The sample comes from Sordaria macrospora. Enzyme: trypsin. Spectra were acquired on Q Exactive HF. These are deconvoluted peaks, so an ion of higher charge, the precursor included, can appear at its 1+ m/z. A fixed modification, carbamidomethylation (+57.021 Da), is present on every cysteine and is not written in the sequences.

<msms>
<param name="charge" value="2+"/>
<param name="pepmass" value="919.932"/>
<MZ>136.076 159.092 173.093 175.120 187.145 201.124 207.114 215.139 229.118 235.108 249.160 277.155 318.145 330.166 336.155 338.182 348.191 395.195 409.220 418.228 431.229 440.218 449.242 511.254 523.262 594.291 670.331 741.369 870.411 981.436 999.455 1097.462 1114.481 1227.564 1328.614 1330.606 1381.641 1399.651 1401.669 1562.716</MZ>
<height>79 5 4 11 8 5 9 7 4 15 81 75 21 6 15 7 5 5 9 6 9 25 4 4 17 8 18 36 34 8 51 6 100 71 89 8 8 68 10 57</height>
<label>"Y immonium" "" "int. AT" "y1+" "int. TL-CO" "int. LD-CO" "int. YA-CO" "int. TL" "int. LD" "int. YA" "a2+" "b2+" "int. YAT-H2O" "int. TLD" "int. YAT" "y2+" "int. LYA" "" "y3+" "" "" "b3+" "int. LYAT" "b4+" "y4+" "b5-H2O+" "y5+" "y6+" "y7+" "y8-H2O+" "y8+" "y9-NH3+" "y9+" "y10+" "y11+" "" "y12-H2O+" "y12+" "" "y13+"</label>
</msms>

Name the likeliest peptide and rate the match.
  YLYATLDEEAFNAYR, probability 99%

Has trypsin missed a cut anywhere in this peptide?
Zero.